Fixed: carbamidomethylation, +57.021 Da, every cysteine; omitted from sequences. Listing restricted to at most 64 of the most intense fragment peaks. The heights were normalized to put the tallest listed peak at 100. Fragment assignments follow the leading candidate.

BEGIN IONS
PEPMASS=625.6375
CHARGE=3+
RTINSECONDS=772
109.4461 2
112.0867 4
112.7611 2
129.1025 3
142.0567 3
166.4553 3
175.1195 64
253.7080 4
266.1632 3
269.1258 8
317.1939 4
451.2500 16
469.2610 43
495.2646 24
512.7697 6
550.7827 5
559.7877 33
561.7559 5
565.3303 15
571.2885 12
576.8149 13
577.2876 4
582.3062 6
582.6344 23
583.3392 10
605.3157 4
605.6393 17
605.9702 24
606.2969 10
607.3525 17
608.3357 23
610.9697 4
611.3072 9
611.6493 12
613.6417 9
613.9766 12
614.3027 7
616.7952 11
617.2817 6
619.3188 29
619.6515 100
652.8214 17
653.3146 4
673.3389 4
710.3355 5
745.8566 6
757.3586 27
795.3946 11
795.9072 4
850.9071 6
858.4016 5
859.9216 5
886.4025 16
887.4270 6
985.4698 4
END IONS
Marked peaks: 175.1195: y1 +R, 495.2646: y9++, 559.7877: y10++ +E, 652.8214: y12++ +AD, 710.3355: y13++ +D, 745.8566: y14++ +A, 795.3946: y15++ +V, 571.2885: b5, 757.3586: b7 +AD, 886.4025: b8 +E, 850.9071: b16++, 673.3389: y6-NH3, 550.7827: y10-H2O++, 269.1258: b2-NH3, 858.4016: a8, 112.0867: imm R-NH3
Peptide matches: {"ERVADADEPTTSTGNRR": "probable"}
Modifications: none | Elemental formula: C73H123N27O31 | Calculated monoisotopic mass: 1873.8878 Da | Precursor error: +1.5 ppm | Explained intensity: 34% | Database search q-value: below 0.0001 | Source protein: non-specific serine/threonine protein kinase (ROP24, S8F7P3) | Protein's organism: Toxoplasma gondii | Residues whose order the peaks leave open: E1-R2, A6-D7, P9-R16

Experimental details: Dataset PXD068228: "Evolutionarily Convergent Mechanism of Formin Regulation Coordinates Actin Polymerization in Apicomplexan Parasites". Sample species: Toxoplasma gondii ME49. Sample conditions: strain: ME49; extract: in-gel tryptic digest. The digesting enzyme was trypsin. Data acquired on Orbitrap Eclipse.